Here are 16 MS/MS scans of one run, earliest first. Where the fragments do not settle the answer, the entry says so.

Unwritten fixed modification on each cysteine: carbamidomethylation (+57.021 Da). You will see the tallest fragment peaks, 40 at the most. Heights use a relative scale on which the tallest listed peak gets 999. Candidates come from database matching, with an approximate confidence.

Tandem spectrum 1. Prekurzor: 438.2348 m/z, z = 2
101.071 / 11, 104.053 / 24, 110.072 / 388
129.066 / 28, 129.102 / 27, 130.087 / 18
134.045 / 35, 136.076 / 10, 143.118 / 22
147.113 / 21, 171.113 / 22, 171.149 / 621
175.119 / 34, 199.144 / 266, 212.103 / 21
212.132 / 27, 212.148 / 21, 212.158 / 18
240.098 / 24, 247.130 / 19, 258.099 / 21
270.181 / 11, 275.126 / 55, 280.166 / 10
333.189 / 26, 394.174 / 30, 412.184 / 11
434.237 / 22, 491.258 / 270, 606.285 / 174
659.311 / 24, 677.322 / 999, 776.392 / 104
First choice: VVADGTGTR
Est. probability: 99%
Alternatives: none close
Mass error: +4.8 ppm
Assigned peaks: y1 = 175.119 | y3 = 333.189 | y4 = 434.237 | y5 = 491.258 | y6 = 606.285 | y7 = 677.322 | y8 = 776.392 | b2 = 199.144 | b3 = 270.181 | y7-H2O = 659.311 | a2 = 171.149 | internal VA-CO = 143.118 | internal VA = 171.113

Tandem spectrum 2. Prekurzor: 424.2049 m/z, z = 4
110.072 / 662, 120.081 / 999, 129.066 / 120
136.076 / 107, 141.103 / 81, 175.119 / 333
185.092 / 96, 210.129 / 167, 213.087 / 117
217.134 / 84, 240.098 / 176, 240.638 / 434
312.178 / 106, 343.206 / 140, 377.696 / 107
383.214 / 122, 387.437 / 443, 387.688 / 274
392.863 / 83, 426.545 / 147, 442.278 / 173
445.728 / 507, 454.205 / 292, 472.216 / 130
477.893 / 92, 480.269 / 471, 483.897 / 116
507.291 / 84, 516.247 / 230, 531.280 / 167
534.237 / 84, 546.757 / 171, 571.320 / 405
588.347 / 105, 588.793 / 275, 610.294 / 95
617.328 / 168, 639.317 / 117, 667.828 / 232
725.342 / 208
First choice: FPDGTN(+0.98)GLHHHPAHR
Est. probability: 99%
Alternatives: none close
Mass error: +2.1 ppm
Assigned peaks: y1 = 175.119 | y2 = 312.178 | y3 = 383.214 | y4 = 480.269 | y4 2+ = 240.638 | y5 = 617.328 | y6 2+ = 377.696 | y9 2+ = 531.280 | y10 2+ = 588.793 | y10 3+ = 392.863 | y11 2+ = 639.317 | y11 3+ = 426.545 | y12 2+ = 667.828 | y13 2+ = 725.342 | y13 3+ = 483.897 | y14 3+ = 516.247 | y14 4+ = 387.437 | a2 = 217.134 | internal PD-CO = 185.092 | internal PD = 213.087 | imm. H = 110.072 | imm. F = 120.081 | y14 4+ isotope = 387.688

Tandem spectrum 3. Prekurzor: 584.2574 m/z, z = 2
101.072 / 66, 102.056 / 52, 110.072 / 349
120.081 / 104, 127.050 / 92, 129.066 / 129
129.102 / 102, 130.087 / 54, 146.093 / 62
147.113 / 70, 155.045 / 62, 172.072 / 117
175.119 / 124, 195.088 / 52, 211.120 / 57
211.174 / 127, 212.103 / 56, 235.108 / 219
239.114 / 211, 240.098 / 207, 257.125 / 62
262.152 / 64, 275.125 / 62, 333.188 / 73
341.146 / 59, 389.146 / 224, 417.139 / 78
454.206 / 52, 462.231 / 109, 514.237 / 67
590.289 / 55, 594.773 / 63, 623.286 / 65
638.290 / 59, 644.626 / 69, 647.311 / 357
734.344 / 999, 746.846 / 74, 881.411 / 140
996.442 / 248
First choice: GNN(+0.98)FSGQEASR
Est. probability: 99%
Alternatives: none close
Mass error: +4.3 ppm
Assigned peaks: y1 = 175.119 | y2 = 262.152 | y3 = 333.188 | y4 = 462.231 | y5 = 590.289 | y6 = 647.311 | y7 = 734.344 | y8 = 881.411 | y9 = 996.442 | b2 = 172.072 | b2-NH3 = 155.045 | b4-NH3 = 417.139 | internal FS = 235.108 | imm. Q = 101.072 | imm. E = 102.056 | imm. F = 120.081

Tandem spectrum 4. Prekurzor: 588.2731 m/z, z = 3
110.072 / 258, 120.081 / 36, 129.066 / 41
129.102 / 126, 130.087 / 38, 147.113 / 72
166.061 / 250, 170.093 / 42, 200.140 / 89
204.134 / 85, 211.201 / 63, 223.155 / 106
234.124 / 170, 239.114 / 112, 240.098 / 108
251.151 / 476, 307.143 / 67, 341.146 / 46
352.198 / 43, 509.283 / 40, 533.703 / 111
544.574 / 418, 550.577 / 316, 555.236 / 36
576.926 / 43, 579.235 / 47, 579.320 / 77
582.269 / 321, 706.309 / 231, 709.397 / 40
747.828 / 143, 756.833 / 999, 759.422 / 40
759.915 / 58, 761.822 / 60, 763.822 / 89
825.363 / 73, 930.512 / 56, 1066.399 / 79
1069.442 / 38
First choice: IHTGERPYVCGQ(+0.98)CGK
Est. probability: 75%
Alternatives: IHTGEKPYQCNACGK (5%); IHTGEKPYQCGQCGK (5%)
Assigned peaks, taking the likeliest candidate: y1 = 147.113 | y2 = 204.134 | y9 = 1069.442 | y12 2+ = 706.309 | y13 2+ = 756.833 | y14 2+ = 825.363 | y14 3+ = 550.577 | b2 = 251.151 | b3 = 352.198 | y1-H2O = 129.102 | y1-NH3 = 130.087 | y13-H2O 2+ = 747.828 | a2 = 223.155 | precursor-H2O 3+ = 582.269 | internal HT = 239.114 | imm. H = 110.072

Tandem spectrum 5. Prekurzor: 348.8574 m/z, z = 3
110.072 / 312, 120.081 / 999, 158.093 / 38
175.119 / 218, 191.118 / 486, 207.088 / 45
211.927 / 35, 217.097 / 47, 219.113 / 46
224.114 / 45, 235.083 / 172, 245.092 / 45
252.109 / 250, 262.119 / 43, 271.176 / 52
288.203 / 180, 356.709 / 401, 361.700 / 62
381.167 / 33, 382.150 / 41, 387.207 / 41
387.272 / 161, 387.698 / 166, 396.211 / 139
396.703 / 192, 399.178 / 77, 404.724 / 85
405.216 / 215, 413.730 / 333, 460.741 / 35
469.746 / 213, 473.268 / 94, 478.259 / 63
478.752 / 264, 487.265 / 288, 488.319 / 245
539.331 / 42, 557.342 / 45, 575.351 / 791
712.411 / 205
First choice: AFNHSTVLR
Est. probability: 99%
Alternatives: none close
Mass error: -0.8 ppm
Assigned peaks: y1 = 175.119 | y2 = 288.203 | y3 = 387.272 | y4 = 488.319 | y5 = 575.351 | y6 = 712.411 | y6 2+ = 356.709 | y7 2+ = 413.730 | y8 2+ = 487.265 | b2 = 219.113 | y1-NH3 = 158.093 | y2-NH3 = 271.176 | y5-H2O = 557.342 | y7-H2O 2+ = 404.724 | y7-NH3 2+ = 405.216 | y8-H2O 2+ = 478.259 | y8-NH3 2+ = 478.752 | a2 = 191.118 | internal NH-CO = 224.114 | internal NH = 252.109 | internal FN = 262.119 | internal FNH = 399.178 | imm. H = 110.072 | imm. F = 120.081

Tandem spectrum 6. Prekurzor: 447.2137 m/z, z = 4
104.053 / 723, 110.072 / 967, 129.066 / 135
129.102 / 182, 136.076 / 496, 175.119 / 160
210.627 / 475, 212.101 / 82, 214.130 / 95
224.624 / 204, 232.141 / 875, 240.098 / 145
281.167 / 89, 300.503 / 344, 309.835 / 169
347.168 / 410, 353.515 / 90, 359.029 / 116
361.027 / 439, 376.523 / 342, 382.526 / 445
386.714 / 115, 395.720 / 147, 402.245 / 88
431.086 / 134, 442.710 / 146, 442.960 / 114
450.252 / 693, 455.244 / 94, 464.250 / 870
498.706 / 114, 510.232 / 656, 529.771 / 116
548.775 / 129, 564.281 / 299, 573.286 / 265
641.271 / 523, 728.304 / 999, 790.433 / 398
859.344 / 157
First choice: GRPHLTQHMSMYDGR
Est. probability: 99%
Alternatives: none close
Mass error: +3.2 ppm
Assigned peaks: y1 = 175.119 | y2 = 232.141 | y3 = 347.168 | y4 = 510.232 | y5 = 641.271 | y6 = 728.304 | y7 = 859.344 | y8 2+ = 498.706 | b2 = 214.130 | b4 2+ = 224.624 | b5 2+ = 281.167 | b7 = 790.433 | b7 2+ = 395.720 | b8 2+ = 464.250 | b8 3+ = 309.835 | b9 2+ = 529.771 | b9 3+ = 353.515 | b10 2+ = 573.286 | b10 3+ = 382.526 | b7-H2O 2+ = 386.714 | b8-H2O 2+ = 455.244 | b10-H2O 2+ = 564.281 | precursor-H2O 4+ = 442.710 | precursor-NH3 4+ = 442.960 | imm. M = 104.053 | imm. H = 110.072 | imm. Y = 136.076

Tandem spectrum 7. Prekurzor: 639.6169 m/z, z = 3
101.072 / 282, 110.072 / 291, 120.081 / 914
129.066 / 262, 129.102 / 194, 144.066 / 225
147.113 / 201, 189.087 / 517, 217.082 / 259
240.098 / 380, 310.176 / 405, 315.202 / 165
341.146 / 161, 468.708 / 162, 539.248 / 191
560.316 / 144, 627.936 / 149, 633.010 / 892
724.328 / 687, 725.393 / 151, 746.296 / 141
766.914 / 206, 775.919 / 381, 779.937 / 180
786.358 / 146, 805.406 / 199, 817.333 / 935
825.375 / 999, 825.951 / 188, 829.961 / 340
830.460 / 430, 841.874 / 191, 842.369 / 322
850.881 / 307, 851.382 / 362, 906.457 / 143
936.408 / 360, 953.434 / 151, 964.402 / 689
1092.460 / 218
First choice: DTEDREAFQTGQNDYK
Est. probability: 99%
Alternatives: none close
Mass error: +5.4 ppm
Assigned peaks: y1 = 147.113 | y2 = 310.176 | y4 = 539.248 | y6 = 724.328 | y7 = 825.375 | y8 = 953.434 | y13 2+ = 786.358 | y14 2+ = 850.881 | b2 = 217.082 | b6 = 746.296 | b7 = 817.333 | b8 = 964.402 | b9 = 1092.460 | y1-H2O = 129.102 | y8-NH3 = 936.408 | y8-NH3 2+ = 468.708 | y14-H2O 2+ = 841.874 | y14-NH3 2+ = 842.369 | a2 = 189.087 | imm. Q = 101.072 | imm. F = 120.081 | y14 2+ isotope = 851.382

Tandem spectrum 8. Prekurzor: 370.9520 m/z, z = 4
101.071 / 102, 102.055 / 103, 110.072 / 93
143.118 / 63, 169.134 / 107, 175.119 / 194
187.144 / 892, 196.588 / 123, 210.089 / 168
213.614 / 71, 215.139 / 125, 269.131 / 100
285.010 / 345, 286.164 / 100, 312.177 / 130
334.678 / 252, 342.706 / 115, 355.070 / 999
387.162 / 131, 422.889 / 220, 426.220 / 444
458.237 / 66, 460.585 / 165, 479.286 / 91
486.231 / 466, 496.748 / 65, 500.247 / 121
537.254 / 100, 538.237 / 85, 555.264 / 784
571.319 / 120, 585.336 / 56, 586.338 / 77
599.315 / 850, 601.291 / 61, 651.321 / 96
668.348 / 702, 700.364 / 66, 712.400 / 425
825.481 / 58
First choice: TLDRDVILENHR
Est. probability: 99%
Alternatives: none close
Mass error: -0.3 ppm
Assigned peaks: y1 = 175.119 | y2 = 312.177 | y3 = 426.220 | y3 2+ = 213.614 | y4 = 555.264 | y5 = 668.348 | y5 2+ = 334.678 | y10 3+ = 422.889 | y11 3+ = 460.585 | b2 = 215.139 | b5 = 601.291 | b6 = 700.364 | y4-H2O = 537.254 | y4-NH3 = 538.237 | y4-H2O 2+ = 269.131 | y5-NH3 = 651.321 | a2 = 187.144 | internal DRD = 387.162 | internal DRDV = 486.231 | internal LDRD = 500.247 | imm. E = 102.055 | imm. H = 110.072

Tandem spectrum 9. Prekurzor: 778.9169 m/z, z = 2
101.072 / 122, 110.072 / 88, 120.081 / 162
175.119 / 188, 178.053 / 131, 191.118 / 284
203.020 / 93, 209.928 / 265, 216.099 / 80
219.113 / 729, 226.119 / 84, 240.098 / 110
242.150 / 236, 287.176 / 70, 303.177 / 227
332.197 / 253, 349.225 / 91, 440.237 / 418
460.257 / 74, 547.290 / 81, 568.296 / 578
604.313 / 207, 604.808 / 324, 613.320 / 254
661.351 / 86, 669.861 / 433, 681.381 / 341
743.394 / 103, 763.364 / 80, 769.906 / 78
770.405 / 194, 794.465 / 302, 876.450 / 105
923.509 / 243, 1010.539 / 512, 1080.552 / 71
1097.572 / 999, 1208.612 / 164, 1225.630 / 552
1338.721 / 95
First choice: AFIQSSELIQHQR
Est. probability: 99%
Alternatives: none close
Mass error: +5.5 ppm
Assigned peaks: y1 = 175.119 | y2 = 303.177 | y3 = 440.237 | y4 = 568.296 | y5 = 681.381 | y6 = 794.465 | y7 = 923.509 | y8 = 1010.539 | y9 = 1097.572 | y10 = 1225.630 | y10 2+ = 613.320 | y11 = 1338.721 | y11 2+ = 669.861 | y12 2+ = 743.394 | b2 = 219.113 | b3 = 332.197 | b4 = 460.257 | b5 = 547.290 | b7 = 763.364 | b8 = 876.450 | y9-NH3 = 1080.552 | y10-NH3 = 1208.612 | y10-H2O 2+ = 604.313 | y10-NH3 2+ = 604.808 | y11-NH3 2+ = 661.351 | a2 = 191.118 | precursor-H2O 2+ = 769.906 | precursor-NH3 2+ = 770.405 | internal QS = 216.099 | internal IQ = 242.150 | imm. Q = 101.072 | imm. H = 110.072 | imm. F = 120.081

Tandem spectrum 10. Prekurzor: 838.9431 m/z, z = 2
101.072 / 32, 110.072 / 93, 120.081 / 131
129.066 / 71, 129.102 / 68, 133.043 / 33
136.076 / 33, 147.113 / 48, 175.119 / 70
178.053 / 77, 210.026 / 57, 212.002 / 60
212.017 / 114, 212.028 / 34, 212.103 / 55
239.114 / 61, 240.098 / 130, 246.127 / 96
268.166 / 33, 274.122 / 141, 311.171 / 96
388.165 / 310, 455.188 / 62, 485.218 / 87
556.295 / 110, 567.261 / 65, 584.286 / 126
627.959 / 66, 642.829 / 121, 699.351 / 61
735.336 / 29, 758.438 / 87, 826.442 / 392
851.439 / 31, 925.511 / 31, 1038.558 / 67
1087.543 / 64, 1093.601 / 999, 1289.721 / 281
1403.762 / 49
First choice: CLNPVPAVPSPSPSVR
Est. probability: 90%
Alternatives: none close
Mass error: +0.0 ppm
Assigned peaks: y1 = 175.119 | y8 = 826.442 | y9 = 925.511 | y11 = 1093.601 | y13 = 1289.721 | y14 = 1403.762 | b2 = 274.122 | b3 = 388.165 | b4 = 485.218 | b5 = 584.286 | b8 = 851.439 | b5-NH3 = 567.261 | a1 = 133.043 | a2 = 246.127 | a5 = 556.295 | internal NP = 212.103 | internal VPA = 268.166 | internal NPV = 311.171

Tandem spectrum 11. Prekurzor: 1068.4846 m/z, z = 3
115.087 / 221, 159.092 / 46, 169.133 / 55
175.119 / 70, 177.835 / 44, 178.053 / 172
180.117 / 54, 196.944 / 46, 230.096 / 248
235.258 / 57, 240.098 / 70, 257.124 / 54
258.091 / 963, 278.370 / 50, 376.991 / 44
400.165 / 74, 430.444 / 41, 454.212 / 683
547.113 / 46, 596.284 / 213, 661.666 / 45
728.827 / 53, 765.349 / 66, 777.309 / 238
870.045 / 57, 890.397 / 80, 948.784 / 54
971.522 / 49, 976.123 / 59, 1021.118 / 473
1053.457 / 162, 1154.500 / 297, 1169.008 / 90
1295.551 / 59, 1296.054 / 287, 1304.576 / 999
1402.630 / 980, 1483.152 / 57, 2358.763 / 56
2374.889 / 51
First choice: AAPCPVPSSPGQELCGNNNVTYISSCHMR
Est. probability: 90%
Alternatives: none close
Mass error: +8.3 ppm
Assigned peaks: y1 = 175.119 | y6 = 777.309 | y7 = 890.397 | y8 = 1053.457 | y9 = 1154.500 | y20 2+ = 1169.008 | y23 2+ = 1304.576 | y25 2+ = 1402.630 | y27 3+ = 1021.118 | b4 = 400.165 | b6 = 596.284 | y23-H2O 2+ = 1295.551 | y23-NH3 2+ = 1296.054 | a2 = 115.087 | internal PC-CO = 230.096 | internal PC = 258.091 | internal PCPV = 454.212

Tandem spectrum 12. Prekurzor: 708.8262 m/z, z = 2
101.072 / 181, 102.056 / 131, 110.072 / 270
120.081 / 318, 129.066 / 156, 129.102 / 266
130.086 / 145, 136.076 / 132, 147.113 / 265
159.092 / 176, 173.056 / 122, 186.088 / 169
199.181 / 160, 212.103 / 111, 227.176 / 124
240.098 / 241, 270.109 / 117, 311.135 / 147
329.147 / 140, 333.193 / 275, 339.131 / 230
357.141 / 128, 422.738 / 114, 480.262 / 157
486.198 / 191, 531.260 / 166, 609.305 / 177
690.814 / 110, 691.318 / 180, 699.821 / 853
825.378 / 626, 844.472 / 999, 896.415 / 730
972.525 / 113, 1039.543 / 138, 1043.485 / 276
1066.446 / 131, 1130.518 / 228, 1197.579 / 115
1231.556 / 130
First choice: QGTSFASEEFWK
Est. probability: 99%
Alternatives: none close
Mass error: +1.5 ppm
Assigned peaks: y1 = 147.113 | y2 = 333.193 | y3 = 480.262 | y4 = 609.305 | y6 = 825.378 | y7 = 896.415 | y8 = 1043.485 | y9 = 1130.518 | y10 = 1231.556 | b2 = 186.088 | y1-H2O = 129.102 | y1-NH3 = 130.086 | b3-NH3 = 270.109 | b4-NH3 = 357.141 | b10-H2O = 1066.446 | a1 = 101.072 | precursor-H2O 2+ = 699.821 | imm. E = 102.056 | imm. F = 120.081 | imm. W = 159.092

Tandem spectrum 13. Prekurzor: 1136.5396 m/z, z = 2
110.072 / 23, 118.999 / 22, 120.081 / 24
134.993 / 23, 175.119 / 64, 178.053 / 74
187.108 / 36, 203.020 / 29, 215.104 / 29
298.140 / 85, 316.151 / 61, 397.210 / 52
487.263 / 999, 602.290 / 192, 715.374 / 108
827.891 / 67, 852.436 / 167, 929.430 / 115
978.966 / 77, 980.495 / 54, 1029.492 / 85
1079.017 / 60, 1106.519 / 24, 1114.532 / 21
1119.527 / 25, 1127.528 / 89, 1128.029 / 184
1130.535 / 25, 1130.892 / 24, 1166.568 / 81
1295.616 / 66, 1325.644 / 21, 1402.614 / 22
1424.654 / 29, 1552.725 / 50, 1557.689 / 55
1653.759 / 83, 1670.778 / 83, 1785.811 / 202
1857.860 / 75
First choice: DVTVGFTQEEWQHLDPSQR
Est. probability: 99%
Alternatives: none close
Mass error: +4.0 ppm
Assigned peaks: y1 = 175.119 | y4 = 487.263 | y5 = 602.290 | y6 = 715.374 | y7 = 852.436 | y8 = 980.495 | y9 = 1166.568 | y10 = 1295.616 | y11 = 1424.654 | y12 = 1552.725 | y13 = 1653.759 | y15 = 1857.860 | y15 2+ = 929.430 | y16 2+ = 978.966 | y17 2+ = 1029.492 | y18 2+ = 1079.017 | b2 = 215.104 | b3 = 316.151 | b13 = 1557.689 | b14 = 1670.778 | b15 = 1785.811 | b3-H2O = 298.140 | b4-H2O = 397.210 | b12-H2O = 1402.614 | a2 = 187.108 | precursor-H2O 2+ = 1127.528 | precursor-NH3 2+ = 1128.029 | imm. H = 110.072 | imm. F = 120.081

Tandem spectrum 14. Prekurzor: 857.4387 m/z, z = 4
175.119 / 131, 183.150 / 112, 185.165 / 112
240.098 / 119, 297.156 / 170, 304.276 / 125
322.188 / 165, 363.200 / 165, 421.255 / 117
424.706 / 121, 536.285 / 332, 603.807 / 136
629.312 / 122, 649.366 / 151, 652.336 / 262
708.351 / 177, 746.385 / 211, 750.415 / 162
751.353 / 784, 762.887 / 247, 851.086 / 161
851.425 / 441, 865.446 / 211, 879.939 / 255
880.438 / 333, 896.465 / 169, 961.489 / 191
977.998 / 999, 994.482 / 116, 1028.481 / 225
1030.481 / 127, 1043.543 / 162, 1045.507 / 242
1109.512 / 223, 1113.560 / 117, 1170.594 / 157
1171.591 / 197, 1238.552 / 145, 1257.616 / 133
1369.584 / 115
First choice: MNARGLGSELKDSIPVTELSASGPFESHDLLR
Est. probability: 90%
Alternatives: none close
Mass error: +0.2 ppm
Assigned peaks: y1 = 175.119 | y9 = 1113.560 | y10 = 1170.594 | y11 = 1257.616 | y11 2+ = 629.312 | y13 2+ = 708.351 | y16 2+ = 879.939 | y18 2+ = 977.998 | y18 3+ = 652.336 | y16 2+ isotope = 880.438 | y10 isotope = 1171.591

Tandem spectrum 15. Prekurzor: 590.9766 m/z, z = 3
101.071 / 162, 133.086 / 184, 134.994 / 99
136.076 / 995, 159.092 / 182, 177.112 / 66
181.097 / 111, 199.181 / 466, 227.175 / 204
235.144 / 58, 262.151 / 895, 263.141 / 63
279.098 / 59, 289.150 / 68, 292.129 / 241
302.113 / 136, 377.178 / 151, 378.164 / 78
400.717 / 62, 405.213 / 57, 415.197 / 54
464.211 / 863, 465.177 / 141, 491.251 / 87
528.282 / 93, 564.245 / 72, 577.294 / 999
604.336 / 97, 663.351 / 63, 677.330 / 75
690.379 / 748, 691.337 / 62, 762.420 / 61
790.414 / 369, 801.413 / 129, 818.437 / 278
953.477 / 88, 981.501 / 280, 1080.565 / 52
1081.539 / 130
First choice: LLWDYVYQLLSDSR
Est. probability: 99%
Alternatives: none close
Mass error: +5.2 ppm
Assigned peaks: y2 = 262.151 | y3 = 377.178 | y4 = 464.211 | y5 = 577.294 | y5 2+ = 289.150 | y6 = 690.379 | y7 = 818.437 | y8 = 981.501 | y8 2+ = 491.251 | y9 = 1080.565 | b2 = 227.175 | b4 = 528.282 | b6 = 790.414 | b7 = 953.477 | b8 = 1081.539 | y7-NH3 = 801.413 | y7-H2O 2+ = 400.717 | a2 = 199.181 | a6 = 762.420 | internal YV-CO = 235.144 | internal YV = 263.141 | internal DY = 279.098 | internal YQ = 292.129 | internal WD = 302.113 | internal DYV = 378.164 | internal YQL = 405.213 | internal LWD = 415.197 | internal WDY = 465.177 | internal WDYV = 564.245 | imm. Q = 101.071 | imm. Y = 136.076 | imm. W = 159.092

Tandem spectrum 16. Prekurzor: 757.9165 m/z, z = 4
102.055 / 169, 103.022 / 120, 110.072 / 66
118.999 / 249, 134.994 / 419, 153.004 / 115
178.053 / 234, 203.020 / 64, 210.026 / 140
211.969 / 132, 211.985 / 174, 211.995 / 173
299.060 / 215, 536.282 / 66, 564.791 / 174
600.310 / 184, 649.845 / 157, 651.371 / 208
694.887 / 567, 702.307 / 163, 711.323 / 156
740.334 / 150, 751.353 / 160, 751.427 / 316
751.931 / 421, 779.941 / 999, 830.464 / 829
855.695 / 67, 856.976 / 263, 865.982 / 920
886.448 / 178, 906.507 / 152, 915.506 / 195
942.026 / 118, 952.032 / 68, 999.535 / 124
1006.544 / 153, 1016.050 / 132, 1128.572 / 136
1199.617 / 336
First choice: LGSSLLDEAIEAVATGLSTAVYQRPLTPR
Est. probability: 90%
Alternatives: none close
Mass error: +4.2 ppm
Assigned peaks: y11 2+ = 651.371 | y12 2+ = 694.887 | y13 2+ = 751.427 | y14 2+ = 779.941 | y15 2+ = 830.464 | y16 2+ = 865.982 | b9 = 886.448 | b10 = 999.535 | b11 = 1128.572 | b12 = 1199.617 | y16-H2O 2+ = 856.976 | y17-H2O 2+ = 906.507 | y18-H2O 2+ = 942.026 | y19-H2O 2+ = 1006.544 | imm. E = 102.055 | y13 2+ isotope = 751.931

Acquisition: The origin of the sample is Homo sapiens. Experimental condition: strain: U2OS; material: cells; method: Q Exactive HF. Digestion: trypsin. Precursor fragmentation: HCD.